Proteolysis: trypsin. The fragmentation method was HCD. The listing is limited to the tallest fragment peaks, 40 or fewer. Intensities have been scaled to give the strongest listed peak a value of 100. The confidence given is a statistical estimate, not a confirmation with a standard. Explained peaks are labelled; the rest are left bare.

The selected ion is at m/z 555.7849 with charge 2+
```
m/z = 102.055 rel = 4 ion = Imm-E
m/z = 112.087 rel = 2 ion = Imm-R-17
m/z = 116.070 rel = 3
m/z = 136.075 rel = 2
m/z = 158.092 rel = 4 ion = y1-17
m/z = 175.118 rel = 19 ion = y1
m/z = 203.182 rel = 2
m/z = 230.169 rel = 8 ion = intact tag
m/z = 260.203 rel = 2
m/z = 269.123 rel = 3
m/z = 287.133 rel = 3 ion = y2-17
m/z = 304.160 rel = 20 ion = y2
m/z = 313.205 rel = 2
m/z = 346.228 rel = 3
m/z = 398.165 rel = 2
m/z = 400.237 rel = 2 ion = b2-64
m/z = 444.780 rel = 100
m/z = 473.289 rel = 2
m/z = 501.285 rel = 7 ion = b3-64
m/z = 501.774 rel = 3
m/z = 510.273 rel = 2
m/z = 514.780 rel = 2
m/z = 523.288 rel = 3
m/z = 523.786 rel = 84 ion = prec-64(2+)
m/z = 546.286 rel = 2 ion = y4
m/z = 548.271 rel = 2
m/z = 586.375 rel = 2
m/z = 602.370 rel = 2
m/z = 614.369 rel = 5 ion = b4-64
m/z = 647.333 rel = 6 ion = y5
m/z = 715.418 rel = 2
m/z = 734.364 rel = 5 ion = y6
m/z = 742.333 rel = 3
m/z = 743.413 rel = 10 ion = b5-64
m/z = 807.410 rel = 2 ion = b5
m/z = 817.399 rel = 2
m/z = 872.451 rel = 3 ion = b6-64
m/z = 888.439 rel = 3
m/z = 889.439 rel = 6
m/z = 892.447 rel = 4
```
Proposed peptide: [TMT6plex]-M[Oxidation]STIEER (0.90)
PTMs: a TMT 6/10/11-plex tag on the N-terminus and oxidation on M1
Formula: C42[13C]4H80N11[15N]O17S
Share of listed intensity explained: 54%
Bond coverage: 5 of 6
Precursor neutral mass: 1109.555 Da